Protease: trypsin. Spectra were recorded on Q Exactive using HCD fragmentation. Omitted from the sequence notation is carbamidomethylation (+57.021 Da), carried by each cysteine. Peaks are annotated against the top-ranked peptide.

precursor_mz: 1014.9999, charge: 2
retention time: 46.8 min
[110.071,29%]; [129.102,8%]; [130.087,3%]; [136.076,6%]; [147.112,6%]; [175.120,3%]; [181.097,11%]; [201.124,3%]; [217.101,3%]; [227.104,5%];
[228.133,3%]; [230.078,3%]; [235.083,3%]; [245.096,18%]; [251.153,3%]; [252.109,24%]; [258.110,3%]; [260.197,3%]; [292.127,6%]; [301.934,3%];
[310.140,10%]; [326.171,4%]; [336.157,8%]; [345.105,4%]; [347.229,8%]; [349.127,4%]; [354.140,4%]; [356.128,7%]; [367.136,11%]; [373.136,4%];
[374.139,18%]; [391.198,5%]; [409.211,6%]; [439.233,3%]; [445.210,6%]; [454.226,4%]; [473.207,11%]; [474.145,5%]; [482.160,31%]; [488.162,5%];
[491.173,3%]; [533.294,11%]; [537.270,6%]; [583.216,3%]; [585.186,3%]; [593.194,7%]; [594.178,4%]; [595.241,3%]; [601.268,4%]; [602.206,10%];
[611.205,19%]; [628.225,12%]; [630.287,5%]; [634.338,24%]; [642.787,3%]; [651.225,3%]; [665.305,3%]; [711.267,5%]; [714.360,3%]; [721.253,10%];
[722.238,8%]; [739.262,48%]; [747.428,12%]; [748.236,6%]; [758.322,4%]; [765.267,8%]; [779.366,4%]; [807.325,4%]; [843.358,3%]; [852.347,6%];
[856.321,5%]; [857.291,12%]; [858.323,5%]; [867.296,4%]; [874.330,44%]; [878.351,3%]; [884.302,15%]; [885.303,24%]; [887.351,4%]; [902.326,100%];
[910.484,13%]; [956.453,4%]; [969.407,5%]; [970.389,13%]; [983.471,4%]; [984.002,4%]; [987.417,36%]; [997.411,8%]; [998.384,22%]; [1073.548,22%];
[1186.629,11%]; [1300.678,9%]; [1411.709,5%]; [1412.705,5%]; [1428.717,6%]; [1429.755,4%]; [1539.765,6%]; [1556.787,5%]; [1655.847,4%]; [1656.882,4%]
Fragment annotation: y1-H2O 129.102 | y1-NH3 130.087 | imm Y 136.076 | y1 147.112 | b2-CH4SO 181.097 | a2 217.101 | b2 245.096 | y2 260.197 | b3-CH4SO 310.140 | int(PEV) 326.171 | y3 347.229 | b3-H2O 356.128 | b3 374.139 | int(NIY) 391.198 | b4-CH4SO 409.211 | a4 445.210 | int(PEVQ) 454.226 | b4 473.207 | y5 533.294 | y9(2+) 537.270 | b5 601.268 | y6 634.338 | y7 747.428 | b7-CH4SO 779.366 | b7 843.358 | y8 910.484 | b8 956.453 | y9 1073.548 | y10 1186.629 | y11 1300.678 | y12-NH3 1411.709 | y12-NH3 M+1 1412.705 | y12 1428.717 | y13-NH3 1539.765 | y13 1556.787 | y14 1655.847
Ranked matches:
  M(ox)PEVQQNIYYITGESLK - near certain, 99%
Precursor mass error: -1.1 ppm
Share of listed intensity explained: 31%
Bonds covered: 14 of 16
Neutral mass: 2027.985 Da